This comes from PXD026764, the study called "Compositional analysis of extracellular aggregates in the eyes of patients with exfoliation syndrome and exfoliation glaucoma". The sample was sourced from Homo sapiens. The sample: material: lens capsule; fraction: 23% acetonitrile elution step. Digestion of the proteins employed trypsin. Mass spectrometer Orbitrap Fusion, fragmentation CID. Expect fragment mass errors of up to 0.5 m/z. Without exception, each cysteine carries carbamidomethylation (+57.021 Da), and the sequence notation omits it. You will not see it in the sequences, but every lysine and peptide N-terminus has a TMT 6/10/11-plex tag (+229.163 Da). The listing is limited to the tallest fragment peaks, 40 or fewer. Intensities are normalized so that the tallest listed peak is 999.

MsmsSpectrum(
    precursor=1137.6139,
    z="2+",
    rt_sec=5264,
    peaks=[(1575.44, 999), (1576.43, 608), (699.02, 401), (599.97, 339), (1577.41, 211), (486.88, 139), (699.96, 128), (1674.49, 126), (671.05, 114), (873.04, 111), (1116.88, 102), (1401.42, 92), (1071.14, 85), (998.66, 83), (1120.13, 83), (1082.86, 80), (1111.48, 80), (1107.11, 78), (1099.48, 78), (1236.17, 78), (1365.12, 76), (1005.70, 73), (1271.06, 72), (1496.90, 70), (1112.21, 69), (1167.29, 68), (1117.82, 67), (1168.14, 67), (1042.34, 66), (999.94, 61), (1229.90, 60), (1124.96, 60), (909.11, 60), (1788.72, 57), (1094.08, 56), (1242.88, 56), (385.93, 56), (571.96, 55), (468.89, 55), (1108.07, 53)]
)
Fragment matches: 873.04: y7; 1107.11: y9; 1236.17: y10; 1575.44: y13; 1674.49: y14; 385.93: b2; 486.88: b3; 599.97: b4; 699.02: b5; 909.11: b7; 1167.29: b9; 1401.42: b11; 468.89: b3-H2O; 571.96: a4; 671.05: a5; 699.96: b5 13C; 1108.07: y9 13C; 1576.43: y13 13C
Top candidate: GVTLVPIEEFSPEFVEPR
P(correct): 60%
Alternatives: none